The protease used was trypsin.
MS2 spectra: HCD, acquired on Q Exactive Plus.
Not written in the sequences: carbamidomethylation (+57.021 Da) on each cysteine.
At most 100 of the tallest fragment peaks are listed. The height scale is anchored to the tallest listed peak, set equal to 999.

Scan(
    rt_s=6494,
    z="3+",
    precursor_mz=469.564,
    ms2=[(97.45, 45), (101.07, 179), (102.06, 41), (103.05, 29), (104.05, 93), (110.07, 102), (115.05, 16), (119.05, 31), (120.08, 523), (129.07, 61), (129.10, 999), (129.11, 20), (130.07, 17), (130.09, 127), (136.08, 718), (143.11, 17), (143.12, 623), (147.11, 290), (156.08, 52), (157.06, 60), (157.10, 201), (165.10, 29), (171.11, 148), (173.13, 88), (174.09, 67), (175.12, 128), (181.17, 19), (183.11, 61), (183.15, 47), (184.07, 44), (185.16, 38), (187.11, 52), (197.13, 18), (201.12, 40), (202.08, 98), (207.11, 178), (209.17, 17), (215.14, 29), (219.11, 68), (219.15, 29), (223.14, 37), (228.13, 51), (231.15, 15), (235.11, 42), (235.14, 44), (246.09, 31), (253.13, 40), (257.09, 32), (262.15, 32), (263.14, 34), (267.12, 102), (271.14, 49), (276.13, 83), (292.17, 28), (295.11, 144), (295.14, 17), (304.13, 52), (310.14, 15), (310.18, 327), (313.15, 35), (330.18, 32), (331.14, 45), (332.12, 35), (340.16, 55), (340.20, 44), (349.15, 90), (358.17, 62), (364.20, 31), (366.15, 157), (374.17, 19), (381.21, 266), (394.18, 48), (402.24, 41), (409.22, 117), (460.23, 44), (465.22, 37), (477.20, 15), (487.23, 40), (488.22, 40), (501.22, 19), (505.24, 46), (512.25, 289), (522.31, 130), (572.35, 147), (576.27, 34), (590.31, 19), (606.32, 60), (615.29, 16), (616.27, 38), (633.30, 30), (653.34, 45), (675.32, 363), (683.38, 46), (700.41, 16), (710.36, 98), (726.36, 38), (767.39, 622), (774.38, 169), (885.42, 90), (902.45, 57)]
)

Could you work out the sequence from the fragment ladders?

Precursor record: m/z 469.564 | charge 3+ | neutral mass 1405.670 Da.

Beginning at water plus a proton (19.018), read the y ions from the C-terminus:
y1 147.11: +128.09 = K
y2 310.18: +163.07 = Y
y3 381.21: +71.03 = A
y4 512.25: +131.04 = M
y5 675.32: +163.07 = Y
y6 774.38: +99.06 = V
y7 902.45: +128.07 = Q
What remains between the final y ion and the whole peptide (MH+)? 504.23 = unidentified residues

Reading the b ions from the N-terminus, with a proton (1.007) as the start:
b ion 157.10: +156.09 = perhaps R, or G + V (order unknown)
b ion 271.14: +114.04 = N
b ion 358.17: +87.03 = S
b ion 505.24: +147.07 = F
b ion 633.30: +128.06 = Q

Combined: {156.09}NSFQVYMAYK. These steps give only the mass of each gap.

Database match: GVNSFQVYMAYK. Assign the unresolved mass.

Gap 156.09 -> GV (156.090)
The whole peptide comes to 1405.670 Da, against 1405.670 measured.

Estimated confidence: 0.99
Labelled peaks:
y_1 147.11
y_2 310.18
y_3 381.21
y_4 512.25
y_5 675.32
y_6 774.38
y_7 902.45
b_2 157.10
b_3 271.14
b_4 358.17
b_5 505.24
b_6 633.30
y_1-NH3 130.09
y_2-H2O 292.17
y_7-NH3 885.42
b_3-H2O 253.13
b_4-H2O 340.16
b_5-H2O 487.23
b_6-H2O 615.29
b_6-NH3 616.27
a_2 129.10
a_4 330.18
int NS-CO 174.09
int NS-H2O 184.07
int NS 202.08
int SF-CO 207.11
int QV 228.13
int SF 235.11
int VY-CO 235.14
int VY 263.14
int YM-CO 267.12
int FQ 276.13
int YM 295.11
int NSF-H2O 331.14
int NSF 349.15
int YMA 366.15
int VYM 394.18
int VYMA 465.22
Q immonium 101.07
M immonium 104.05
F immonium 120.08
Y immonium 136.08